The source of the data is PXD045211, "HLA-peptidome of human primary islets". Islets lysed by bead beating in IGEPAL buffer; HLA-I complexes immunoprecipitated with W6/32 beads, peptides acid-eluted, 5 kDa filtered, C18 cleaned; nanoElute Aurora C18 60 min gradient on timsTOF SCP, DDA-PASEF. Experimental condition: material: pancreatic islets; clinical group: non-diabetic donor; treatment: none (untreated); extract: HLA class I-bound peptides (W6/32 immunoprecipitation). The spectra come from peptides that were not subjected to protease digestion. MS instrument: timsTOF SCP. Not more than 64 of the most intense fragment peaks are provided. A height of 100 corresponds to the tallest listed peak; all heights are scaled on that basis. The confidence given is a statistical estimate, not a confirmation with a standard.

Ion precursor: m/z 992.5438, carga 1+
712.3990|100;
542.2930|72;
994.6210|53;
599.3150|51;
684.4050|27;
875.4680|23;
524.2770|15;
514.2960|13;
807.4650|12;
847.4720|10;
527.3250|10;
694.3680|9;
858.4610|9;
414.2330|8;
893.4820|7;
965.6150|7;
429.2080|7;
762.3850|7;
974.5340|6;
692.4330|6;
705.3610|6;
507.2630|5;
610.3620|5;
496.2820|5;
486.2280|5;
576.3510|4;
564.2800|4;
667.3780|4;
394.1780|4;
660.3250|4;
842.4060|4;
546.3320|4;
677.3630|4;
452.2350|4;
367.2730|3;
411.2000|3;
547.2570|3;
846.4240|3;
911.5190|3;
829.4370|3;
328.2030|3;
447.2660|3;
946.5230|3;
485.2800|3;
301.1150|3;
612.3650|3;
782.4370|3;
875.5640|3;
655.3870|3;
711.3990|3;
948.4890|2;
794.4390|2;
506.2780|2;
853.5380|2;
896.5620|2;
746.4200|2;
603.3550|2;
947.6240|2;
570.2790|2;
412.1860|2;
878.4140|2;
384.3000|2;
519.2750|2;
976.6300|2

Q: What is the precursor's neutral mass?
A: Applying (m/z − 1.00728) × 1 yields 991.537 Da.

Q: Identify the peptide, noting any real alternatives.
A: GQDKLGIYV - 99%

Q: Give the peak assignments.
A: 712.3990: b7, 542.2930: b5, 599.3150: b6, 684.4050: a7, 875.4680: b8, 524.2770: b5-H2O, 514.2960: a5, 807.4650: y7, 847.4720: a8, 414.2330: internal DKLG, 429.2080: b4, 974.5340: p-H2O, 692.4330: y6, 411.2000: b4-H2O, 447.2660: internal LGIY, 301.1150: b3, 412.1860: b4-NH3

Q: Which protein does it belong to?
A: Afadin (AFDN, P55196), residues 1029 to 1037.